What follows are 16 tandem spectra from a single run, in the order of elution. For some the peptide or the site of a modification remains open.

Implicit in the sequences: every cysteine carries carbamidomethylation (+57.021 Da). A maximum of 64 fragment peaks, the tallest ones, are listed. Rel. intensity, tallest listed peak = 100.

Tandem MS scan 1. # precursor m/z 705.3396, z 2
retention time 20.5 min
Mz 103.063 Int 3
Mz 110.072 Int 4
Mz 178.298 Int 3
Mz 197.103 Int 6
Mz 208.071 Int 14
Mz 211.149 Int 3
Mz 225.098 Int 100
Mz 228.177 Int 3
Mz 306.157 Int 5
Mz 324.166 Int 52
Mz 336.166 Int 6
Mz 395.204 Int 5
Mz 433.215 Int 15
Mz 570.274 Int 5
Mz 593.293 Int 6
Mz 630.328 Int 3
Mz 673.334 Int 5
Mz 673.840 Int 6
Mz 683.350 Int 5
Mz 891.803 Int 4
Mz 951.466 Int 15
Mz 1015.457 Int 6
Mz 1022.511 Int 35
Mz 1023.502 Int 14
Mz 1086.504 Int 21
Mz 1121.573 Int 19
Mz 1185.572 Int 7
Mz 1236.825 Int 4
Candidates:
- SHVAGQM[Oxidation]LHGGGSR: 90%
Chemical formula: C56H92N22O19S
Matched intensity: 75%
Ions assigned: 110.072 H immonium, 197.103 a2, 225.098 b2, 306.157 b3-H2O, 324.166 b3, 395.204 b4, 433.215 y5, 570.274 y6, 593.293 y12^2, 1022.511 y11-CH4SO, 1086.504 y11, 1121.573 y12-CH4SO, 1185.572 y12

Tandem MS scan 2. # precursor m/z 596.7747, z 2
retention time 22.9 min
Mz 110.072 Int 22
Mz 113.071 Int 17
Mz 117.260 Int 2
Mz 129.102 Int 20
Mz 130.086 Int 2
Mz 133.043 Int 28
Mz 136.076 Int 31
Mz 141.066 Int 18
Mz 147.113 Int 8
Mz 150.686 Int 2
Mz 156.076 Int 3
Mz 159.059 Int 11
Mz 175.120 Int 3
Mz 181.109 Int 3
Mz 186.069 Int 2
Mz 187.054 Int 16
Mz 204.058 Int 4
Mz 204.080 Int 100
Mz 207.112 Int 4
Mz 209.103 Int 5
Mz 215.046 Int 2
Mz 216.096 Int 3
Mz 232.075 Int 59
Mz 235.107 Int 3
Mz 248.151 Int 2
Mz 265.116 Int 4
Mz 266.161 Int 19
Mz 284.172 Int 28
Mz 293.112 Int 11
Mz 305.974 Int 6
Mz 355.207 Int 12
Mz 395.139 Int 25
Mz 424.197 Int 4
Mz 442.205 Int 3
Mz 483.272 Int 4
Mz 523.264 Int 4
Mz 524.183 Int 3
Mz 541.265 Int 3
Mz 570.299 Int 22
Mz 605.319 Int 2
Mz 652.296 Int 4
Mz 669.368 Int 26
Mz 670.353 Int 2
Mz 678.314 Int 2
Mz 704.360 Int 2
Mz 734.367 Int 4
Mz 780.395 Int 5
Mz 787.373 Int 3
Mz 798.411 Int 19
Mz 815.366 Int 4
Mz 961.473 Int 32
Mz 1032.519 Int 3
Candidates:
- CAYEVSQAHK: 99%
Chemical formula: C50H77N15O17S
Matched intensity: 80%
Ions assigned: 110.072 H immonium, 129.102 y1-H2O, 130.086 y1-NH3, 133.043 a1, 136.076 Y immonium, 147.113 y1, 181.109 internal AH-CO, 204.080 a2, 207.112 internal AY-CO, 209.103 internal AH, 216.096 internal SQ, 232.075 b2, 235.107 internal AY, 265.116 internal YE-CO, 266.161 y2-H2O, 284.172 y2, 293.112 internal YE, 355.207 y3, 395.139 b3, 424.197 internal SQAH, 483.272 y4, 524.183 b4, 570.299 y5, 669.368 y6, 780.395 y7-H2O, 798.411 y7, 961.473 y8, 1032.519 y9

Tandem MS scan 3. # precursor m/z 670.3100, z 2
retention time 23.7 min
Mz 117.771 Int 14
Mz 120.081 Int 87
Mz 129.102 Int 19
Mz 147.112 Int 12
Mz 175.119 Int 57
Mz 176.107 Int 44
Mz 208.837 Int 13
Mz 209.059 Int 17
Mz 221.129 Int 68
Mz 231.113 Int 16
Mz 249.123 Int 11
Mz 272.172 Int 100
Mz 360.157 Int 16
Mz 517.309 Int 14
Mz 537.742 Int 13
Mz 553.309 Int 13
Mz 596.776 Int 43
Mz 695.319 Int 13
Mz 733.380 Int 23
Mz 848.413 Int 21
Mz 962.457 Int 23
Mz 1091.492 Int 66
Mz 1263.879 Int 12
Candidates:
- FTENDSEKVDR: 99%
Chemical formula: C55H86N16O23
Matched intensity: 64%
Ions assigned: 120.081 F immonium, 175.119 y1, 221.129 a2, 231.113 b2-H2O, 249.123 b2, 360.157 b3-H2O, 517.309 y4, 537.742 y9-NH3^2, 596.776 y10^2, 733.380 y6, 848.413 y7, 962.457 y8, 1091.492 y9

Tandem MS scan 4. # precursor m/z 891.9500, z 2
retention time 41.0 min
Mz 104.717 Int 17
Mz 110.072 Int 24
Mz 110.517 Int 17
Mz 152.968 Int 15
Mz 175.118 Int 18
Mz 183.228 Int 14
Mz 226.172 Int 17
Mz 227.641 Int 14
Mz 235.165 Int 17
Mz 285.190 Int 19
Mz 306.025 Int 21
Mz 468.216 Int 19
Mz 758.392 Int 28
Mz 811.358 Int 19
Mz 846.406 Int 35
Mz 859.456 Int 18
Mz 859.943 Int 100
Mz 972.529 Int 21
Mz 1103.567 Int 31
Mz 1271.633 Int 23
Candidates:
- KGVYM[Oxidation]TDITPQGVAMR: 90%
Chemical formula: C76H127N21O24S2
Matched intensity: 51%
Ions assigned: 175.118 y1, 285.190 b3, 758.392 y7, 811.358 b7, 859.456 y8, 859.943 precursor-CH4SO^2, 972.529 y9, 1271.633 y12-CH4SO

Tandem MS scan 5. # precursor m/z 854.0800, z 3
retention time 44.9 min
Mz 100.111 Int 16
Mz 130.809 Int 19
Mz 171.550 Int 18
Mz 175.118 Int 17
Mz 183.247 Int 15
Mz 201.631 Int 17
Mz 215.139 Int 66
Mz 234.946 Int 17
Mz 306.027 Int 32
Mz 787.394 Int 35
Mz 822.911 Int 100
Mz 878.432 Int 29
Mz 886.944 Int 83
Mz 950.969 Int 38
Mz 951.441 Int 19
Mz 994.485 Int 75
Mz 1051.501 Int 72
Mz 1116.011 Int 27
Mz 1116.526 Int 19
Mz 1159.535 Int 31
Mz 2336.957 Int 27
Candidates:
- ELSENSQQAANVLSGACGLQRGDR: 90%
Chemical formula: C101H170N36O40S
Matched intensity: 71%
Ions assigned: 175.118 y1, 215.139 a2, 787.394 y15^2, 822.911 y16^2, 878.432 y17-NH3^2, 886.944 y17^2, 950.969 y18^2, 994.485 y19^2, 1051.501 y20^2, 1159.535 y22^2

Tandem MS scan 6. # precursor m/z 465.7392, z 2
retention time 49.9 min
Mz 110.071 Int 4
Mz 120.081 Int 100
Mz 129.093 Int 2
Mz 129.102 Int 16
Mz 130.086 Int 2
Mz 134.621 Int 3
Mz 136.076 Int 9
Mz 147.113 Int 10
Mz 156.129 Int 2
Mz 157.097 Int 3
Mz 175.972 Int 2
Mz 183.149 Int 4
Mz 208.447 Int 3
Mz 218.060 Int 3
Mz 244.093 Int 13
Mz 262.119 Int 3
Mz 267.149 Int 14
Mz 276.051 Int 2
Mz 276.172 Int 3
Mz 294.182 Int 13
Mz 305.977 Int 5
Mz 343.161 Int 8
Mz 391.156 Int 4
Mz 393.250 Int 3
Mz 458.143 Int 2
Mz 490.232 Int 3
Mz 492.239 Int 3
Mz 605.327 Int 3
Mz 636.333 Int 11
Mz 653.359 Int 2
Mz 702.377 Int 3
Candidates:
- FFNEVFK: 80%
Ions assigned: 120.081 F immonium, 129.102 y1-H2O, 130.086 y1-NH3, 147.113 y1, 244.093 internal NE, 262.119 internal FN, 267.149 a2, 276.172 y2-H2O, 294.182 y2, 343.161 internal NEV, 393.250 y3, 490.232 internal FNEV, 636.333 y5

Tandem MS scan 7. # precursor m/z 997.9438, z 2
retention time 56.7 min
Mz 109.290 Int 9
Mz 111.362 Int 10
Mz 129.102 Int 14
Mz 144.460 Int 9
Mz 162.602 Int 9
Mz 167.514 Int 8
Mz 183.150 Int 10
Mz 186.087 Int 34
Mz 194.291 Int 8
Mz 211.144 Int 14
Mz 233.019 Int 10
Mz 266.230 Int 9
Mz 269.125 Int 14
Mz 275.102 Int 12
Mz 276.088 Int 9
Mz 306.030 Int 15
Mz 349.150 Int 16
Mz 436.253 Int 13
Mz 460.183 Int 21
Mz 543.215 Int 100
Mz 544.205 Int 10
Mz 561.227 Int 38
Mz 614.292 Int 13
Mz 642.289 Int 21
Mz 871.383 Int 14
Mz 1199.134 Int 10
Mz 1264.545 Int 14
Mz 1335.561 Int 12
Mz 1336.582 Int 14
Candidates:
- [Gln->pyro-Glu]-QYGQTVATYESCSTAAFK: 90%
Chemical formula: C87H127N21O31S
Matched intensity: 63%
Ions assigned: 129.102 y1-H2O, 186.087 internal GQ, 275.102 b2, 349.150 internal YGQ, 436.253 y4, 460.183 b4, 543.215 b5-H2O, 544.205 b5-NH3, 561.227 b5, 642.289 b6-H2O, 871.383 y8, 1264.545 y11

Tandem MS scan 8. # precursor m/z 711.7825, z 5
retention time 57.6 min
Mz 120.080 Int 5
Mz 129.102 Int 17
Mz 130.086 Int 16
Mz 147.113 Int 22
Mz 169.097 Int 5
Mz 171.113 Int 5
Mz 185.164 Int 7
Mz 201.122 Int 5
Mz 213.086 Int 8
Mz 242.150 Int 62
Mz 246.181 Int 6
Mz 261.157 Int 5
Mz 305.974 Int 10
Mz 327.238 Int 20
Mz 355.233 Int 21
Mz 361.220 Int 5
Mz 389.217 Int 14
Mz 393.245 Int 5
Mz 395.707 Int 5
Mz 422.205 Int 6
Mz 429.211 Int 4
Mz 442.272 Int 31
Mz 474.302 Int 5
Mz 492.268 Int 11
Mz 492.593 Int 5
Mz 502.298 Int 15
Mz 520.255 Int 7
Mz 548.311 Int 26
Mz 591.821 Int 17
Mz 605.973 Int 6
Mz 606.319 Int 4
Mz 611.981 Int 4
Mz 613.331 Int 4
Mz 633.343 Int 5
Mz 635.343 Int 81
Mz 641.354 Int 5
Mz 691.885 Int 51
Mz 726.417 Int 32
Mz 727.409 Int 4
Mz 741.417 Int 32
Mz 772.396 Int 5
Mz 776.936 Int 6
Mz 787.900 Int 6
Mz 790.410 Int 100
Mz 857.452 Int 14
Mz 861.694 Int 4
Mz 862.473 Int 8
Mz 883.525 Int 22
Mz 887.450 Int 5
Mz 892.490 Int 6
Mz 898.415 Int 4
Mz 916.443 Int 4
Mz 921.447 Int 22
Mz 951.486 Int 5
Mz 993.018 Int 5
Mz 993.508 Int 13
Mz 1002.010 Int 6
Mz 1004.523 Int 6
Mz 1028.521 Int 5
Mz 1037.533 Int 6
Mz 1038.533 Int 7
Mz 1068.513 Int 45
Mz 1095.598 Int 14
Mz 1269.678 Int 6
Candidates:
- IGPSEVENALMKHPAVVETAVISSPDPVRGEVVK: 90%
Chemical formula: C156H260N42O50S
Matched intensity: 44%
Ions assigned: 129.102 y1-H2O, 130.086 y1-NH3, 147.113 y1, 169.097 internal PA, 171.113 b2, 201.122 internal IS, 213.086 internal PD, 246.181 y2, 327.238 y3-H2O, 442.272 y8^2, 548.311 y10^2, 591.821 y11^2, 635.343 y12^2, 691.885 y13^2, 741.417 y14^2, 776.936 y15^2, 787.900 b15^2, 883.525 y8, 951.486 b18^2, 993.018 b19-H2O^2, 1002.010 b19^2, 1028.521 b20-H2O^2, 1037.533 b20^2, 1269.678 y12
Probably mixed in: AGLIFMPGTIQM[Oxidation]K (2+, m/z 711.88): 242.150 b3, 355.233 b4, 422.205 y3, 502.298 b5, 633.343 b6, 790.410 y7, 921.447 y8, 1068.513 y9

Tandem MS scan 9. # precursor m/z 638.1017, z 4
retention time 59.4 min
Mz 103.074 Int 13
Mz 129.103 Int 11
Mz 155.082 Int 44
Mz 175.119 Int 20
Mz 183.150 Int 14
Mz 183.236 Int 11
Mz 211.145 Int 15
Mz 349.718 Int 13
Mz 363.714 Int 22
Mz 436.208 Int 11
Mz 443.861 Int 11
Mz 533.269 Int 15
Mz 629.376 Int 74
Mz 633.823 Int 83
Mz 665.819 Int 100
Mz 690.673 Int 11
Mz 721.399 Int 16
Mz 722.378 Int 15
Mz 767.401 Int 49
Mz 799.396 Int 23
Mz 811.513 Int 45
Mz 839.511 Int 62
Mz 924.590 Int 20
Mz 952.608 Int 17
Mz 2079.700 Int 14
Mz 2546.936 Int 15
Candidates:
- YRIPVPILPGLPM[Oxidation]NNHGNYIVR: 90%
Chemical formula: C117H185N33O29S
Matched intensity: 80%
Ions assigned: 155.082 internal PG, 175.119 y1, 183.150 internal IP-CO, 211.145 internal IP, 363.714 b6^2, 533.269 y14^3, 629.376 b5, 633.823 y11-CH4SO^2, 665.819 y11^2, 721.399 y6, 767.401 y14-CH4SO^2, 799.396 y14^2, 811.513 a7, 839.511 b7, 952.608 b8

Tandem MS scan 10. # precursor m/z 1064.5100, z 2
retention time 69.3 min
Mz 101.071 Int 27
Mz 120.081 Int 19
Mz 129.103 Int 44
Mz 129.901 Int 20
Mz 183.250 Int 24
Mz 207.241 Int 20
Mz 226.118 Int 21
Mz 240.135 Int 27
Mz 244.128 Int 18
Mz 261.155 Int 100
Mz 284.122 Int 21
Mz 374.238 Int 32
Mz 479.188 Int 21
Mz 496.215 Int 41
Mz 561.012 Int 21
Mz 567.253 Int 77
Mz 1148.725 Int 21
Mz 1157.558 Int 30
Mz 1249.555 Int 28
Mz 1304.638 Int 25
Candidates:
- [Gln->pyro-Glu]-QGVNNAEKFDYVMQFLNK: 90%
Chemical formula: C96H142N24O29S
Matched intensity: 77%
Ions assigned: 101.071 Q immonium, 120.081 F immonium, 129.103 y1-H2O, 240.135 a3, 244.128 y2-NH3, 261.155 y2, 374.238 y3, 479.188 b5-NH3, 496.215 b5, 567.253 b6, 1157.558 y9, 1249.555 b11, 1304.638 y10

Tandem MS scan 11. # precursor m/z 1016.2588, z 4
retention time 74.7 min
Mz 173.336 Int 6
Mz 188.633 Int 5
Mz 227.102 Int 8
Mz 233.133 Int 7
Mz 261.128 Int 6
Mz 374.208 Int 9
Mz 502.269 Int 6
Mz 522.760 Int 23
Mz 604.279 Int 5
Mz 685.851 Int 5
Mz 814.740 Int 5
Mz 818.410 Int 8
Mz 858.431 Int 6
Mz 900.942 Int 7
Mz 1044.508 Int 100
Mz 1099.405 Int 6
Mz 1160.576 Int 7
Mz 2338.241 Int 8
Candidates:
- M[Oxidation]LLQQDLSSYKFPHLQNCVTVGESLLPETLENWR: 60%
Ions assigned: 227.102 internal PE, 233.133 a2, 261.128 b2, 374.208 b3, 502.269 b4, 522.760 y8^2, 604.279 y4, 818.410 y6, 858.431 b7, 900.942 b15-NH3^2, 1044.508 y8

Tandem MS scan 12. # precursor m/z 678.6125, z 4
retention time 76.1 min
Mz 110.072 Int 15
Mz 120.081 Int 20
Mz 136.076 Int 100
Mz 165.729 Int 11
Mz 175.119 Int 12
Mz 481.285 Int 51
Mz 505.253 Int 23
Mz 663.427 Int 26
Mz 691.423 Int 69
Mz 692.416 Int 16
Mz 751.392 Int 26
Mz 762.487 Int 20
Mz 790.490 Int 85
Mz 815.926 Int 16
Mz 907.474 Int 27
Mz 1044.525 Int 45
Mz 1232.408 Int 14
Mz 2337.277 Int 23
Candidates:
- RPAGVPLVYEALSWQHGVFVGAAMR: 90%
Chemical formula: C125H191N35O31S
Matched intensity: 83%
Ions assigned: 110.072 H immonium, 120.081 F immonium, 136.076 Y immonium, 175.119 y1, 481.285 b5, 505.253 y5, 663.427 a7, 691.423 b7, 751.392 y7, 790.490 b8, 907.474 y9, 1044.525 y10

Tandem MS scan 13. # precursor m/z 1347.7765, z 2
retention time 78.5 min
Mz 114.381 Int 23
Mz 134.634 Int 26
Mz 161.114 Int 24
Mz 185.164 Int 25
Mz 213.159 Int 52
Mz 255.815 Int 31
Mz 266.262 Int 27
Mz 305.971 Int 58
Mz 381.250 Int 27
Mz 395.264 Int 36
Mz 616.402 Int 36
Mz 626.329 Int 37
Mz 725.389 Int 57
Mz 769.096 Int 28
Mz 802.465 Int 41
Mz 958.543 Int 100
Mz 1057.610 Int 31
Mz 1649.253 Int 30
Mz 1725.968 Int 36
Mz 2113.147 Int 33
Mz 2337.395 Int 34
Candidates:
- VLLSVACILAQEQLVVGVADKDLLK: 90%
Chemical formula: C121H212N30O36S
Matched intensity: 45%
Ions assigned: 185.164 a2, 213.159 b2, 395.264 b4-H2O, 616.402 y5, 802.465 y7, 958.543 y9, 1057.610 y10, 1725.968 y16

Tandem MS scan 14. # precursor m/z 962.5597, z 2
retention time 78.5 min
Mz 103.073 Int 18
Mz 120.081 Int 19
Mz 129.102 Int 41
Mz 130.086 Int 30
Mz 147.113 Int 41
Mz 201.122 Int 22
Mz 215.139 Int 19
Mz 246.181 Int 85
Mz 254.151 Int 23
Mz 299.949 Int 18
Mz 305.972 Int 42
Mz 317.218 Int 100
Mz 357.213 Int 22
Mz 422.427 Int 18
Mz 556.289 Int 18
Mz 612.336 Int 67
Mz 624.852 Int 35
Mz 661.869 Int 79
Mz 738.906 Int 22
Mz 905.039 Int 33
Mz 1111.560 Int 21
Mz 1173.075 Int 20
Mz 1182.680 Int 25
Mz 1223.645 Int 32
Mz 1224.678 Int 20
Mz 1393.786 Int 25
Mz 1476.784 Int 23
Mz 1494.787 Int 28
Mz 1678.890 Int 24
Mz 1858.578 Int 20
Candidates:
- DLPESALRDLIVATIAVK: 90%
Chemical formula: C86H150N22O27
Matched intensity: 65%
Ions assigned: 129.102 y1-H2O, 130.086 y1-NH3, 147.113 y1, 201.122 a2, 215.139 internal TI, 246.181 y2, 317.218 y3, 357.213 internal ATIA, 612.336 b11^2, 661.869 b12^2, 738.906 b14-H2O^2, 905.039 y17^2, 1223.645 b11, 1393.786 b13, 1476.784 b14-H2O

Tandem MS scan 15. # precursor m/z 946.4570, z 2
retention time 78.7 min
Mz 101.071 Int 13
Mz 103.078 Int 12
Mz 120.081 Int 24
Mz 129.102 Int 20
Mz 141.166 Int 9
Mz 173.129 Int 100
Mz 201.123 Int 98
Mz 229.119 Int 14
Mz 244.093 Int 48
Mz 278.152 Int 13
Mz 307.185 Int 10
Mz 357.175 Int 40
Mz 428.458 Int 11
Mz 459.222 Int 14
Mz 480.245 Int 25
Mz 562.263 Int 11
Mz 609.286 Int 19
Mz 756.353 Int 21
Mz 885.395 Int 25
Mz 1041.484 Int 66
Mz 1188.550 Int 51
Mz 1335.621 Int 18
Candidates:
- SLIDQFFGVEFETTMK: 99%
Chemical formula: C87H130N18O27S
Matched intensity: 88%
Ions assigned: 101.071 Q immonium, 120.081 F immonium, 129.102 y1-H2O, 173.129 a2, 201.123 b2, 244.093 internal DQ, 278.152 y2, 357.175 internal IDQ, 480.245 y4, 609.286 y5, 756.353 y6, 885.395 y7, 1041.484 y9, 1188.550 y10, 1335.621 y11

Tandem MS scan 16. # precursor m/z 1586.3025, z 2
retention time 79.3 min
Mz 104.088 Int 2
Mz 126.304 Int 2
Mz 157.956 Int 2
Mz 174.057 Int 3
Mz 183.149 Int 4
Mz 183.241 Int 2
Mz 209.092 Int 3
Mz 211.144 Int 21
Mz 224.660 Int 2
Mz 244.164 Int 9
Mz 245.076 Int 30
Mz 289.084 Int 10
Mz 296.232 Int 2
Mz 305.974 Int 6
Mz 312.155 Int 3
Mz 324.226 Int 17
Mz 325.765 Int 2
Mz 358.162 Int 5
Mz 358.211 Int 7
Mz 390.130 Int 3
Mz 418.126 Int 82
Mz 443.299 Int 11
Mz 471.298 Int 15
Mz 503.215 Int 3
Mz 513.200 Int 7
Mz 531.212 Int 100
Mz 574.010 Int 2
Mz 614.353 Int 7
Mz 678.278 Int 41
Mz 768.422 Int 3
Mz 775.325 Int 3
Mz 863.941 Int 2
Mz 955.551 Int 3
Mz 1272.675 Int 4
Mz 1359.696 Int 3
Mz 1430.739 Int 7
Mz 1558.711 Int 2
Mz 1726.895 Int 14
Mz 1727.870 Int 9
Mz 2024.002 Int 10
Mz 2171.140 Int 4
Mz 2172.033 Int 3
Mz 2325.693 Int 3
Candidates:
- [Acetyl]-MDELFPLIFPAEPAQASGPYVEIIEQPK: 99%
Chemical formula: C148H223N31O44S
Matched intensity: 87%
Ions assigned: 174.057 b1, 183.149 internal PL-CO, 211.144 internal PL, 244.164 y2, 245.076 internal DE, 289.084 b2, 324.226 internal PLI, 358.162 internal DEL, 358.211 internal LFP, 390.130 a3, 418.126 b3, 471.298 internal LFPL, 503.215 a4, 513.200 b4-H2O, 531.212 b4, 614.353 y5, 678.278 b5, 775.325 b6, 863.941 y16^2, 955.551 y8, 1272.675 y11, 1359.696 y12, 1430.739 y13, 1726.895 y16, 2024.002 y19, 2171.140 y20

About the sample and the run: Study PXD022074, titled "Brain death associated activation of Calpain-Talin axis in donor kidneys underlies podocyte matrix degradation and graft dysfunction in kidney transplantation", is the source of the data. Sampled organism(s): Homo sapiens. The sample: run type: fraction series; material: kidney cortex biopsy, pooled; fraction: gel slice 11. Digested with trypsin. Mass spectrometer: Q Exactive HF.